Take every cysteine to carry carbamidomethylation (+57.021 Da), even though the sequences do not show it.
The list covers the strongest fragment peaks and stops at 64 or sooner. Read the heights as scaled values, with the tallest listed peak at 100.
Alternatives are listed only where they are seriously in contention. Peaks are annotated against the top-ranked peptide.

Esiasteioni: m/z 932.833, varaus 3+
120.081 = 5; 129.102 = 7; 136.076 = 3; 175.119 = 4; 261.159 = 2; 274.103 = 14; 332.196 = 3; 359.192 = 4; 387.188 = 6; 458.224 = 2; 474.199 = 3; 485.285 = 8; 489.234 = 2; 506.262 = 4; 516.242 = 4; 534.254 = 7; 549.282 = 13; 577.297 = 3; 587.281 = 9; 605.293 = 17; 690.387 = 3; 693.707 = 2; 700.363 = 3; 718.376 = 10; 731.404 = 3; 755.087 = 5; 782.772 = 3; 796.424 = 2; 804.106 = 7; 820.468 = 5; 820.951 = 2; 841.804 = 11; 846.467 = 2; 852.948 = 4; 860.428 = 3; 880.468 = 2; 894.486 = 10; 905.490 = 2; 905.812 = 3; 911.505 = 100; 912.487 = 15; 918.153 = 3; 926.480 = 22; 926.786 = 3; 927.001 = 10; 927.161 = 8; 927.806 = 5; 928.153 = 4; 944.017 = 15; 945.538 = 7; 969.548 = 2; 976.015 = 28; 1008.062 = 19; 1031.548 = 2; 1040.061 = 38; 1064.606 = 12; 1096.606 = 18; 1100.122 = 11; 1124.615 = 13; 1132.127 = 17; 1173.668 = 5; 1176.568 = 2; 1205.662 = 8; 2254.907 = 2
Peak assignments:
  120.081 Imm-F
  175.119 y1
  261.159 LF internal
  274.103 b3
  332.196 LFA internal
  359.192 a4
  387.188 b4
  485.285 y4-CH4SO
  506.262 a5
  516.242 b5-H2O
  534.254 b5
  549.282 y4
  577.297 a6
  587.281 b6-H2O
  605.293 b6
  690.387 a7
  700.363 b7-H2O
  718.376 b7
  820.951 y14-CH4SO^2
  841.804 y21^3
  846.467 b8
  852.948 y14^2
  860.428 y7
  894.486 y15-CH4SO^2
  911.505 p-CH4SO^3
  926.480 y15^2
  927.161 p-NH3^3
  944.017 y16-CH4SO^2
  945.538 b9
  976.015 y16^2
  1008.062 y17-CH4SO^2
  1031.548 y17-NH3^2
  1040.061 y17^2
  1064.606 y18-CH4SO^2
  1096.606 y18^2
  1100.122 y19-CH4SO^2
  1124.615 b20^2
  1132.127 y19^2
  1205.662 y20^2
Top hit: TGDLFAIKVFNNISFLRPVDVQM[Oxidation]R, 90%
Intensity explained: 82% | Source protein: Serine/threonine-protein kinase TBK1 (TBK1, Q9UHD2) | Observed mass: 2795.477 Da | Stretches of unproven order: T1-D3, N11-R17, P18-D20, V21-M23

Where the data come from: organism=Homo sapiens. Sample details: material: cultured breast cancer cells. The digestion used trypsin. Fragmentation by HCD.